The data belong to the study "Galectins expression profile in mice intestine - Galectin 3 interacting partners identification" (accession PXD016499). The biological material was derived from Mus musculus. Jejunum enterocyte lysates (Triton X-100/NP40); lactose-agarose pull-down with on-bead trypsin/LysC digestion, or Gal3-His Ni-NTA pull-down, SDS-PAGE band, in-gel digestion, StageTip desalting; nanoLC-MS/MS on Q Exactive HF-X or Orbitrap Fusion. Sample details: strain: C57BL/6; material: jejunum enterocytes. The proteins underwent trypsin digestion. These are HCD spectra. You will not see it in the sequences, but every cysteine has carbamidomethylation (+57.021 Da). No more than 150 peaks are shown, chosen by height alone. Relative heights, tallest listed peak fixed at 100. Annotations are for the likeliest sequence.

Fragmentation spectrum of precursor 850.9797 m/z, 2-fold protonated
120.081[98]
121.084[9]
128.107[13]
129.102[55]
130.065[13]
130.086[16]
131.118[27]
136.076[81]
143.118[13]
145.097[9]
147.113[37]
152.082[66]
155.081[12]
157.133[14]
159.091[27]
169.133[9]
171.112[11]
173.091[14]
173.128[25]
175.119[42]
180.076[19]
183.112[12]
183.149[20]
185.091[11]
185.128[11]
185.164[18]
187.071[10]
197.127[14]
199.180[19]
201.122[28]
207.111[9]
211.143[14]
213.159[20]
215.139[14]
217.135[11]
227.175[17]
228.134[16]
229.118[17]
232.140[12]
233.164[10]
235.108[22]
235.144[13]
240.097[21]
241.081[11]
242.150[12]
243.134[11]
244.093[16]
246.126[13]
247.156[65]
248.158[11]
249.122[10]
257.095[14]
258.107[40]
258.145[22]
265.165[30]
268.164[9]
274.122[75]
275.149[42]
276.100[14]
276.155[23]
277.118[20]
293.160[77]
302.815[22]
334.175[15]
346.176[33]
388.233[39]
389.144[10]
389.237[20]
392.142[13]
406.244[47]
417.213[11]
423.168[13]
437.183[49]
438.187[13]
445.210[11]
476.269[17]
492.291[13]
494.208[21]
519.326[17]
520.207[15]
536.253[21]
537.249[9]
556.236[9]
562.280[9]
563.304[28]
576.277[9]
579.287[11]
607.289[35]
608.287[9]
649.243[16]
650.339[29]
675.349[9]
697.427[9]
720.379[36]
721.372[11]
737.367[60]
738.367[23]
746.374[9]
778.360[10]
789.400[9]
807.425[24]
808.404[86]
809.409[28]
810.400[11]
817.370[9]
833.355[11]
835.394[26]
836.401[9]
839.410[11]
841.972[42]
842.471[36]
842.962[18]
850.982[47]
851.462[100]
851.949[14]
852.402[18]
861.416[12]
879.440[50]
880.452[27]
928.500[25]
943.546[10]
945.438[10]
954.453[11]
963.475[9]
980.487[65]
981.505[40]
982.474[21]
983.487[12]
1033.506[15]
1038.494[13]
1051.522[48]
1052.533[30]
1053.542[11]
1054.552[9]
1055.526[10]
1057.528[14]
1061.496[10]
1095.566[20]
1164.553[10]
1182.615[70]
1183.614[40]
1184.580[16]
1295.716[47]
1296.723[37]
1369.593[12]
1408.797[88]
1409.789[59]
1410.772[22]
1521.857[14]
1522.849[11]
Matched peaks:
175.119,y1
232.140,y2
492.291,y4
1182.615,y10
1295.716,y11
1408.797,y12
1521.857,y13
180.076,b1
293.160,b2
406.244,b3
519.326,b4
275.149,b2-18
388.233,b3-18
152.082,a1
265.165,a2
841.972,precursor-18^2
120.081,immonium F
121.084,immonium F 13C
389.237,b3-18 13C
842.471,precursor-18^2 13C
1183.614,y10 13C
1296.723,y11 13C
1409.789,y12 13C
1522.849,y13 13C
Best match: (ac)-HLLLSNTFLQFLGR
Chance of being right: 0.70
Runners-up: another sequence or form (0.30)
Precursor neutral mass: 1699.945 Da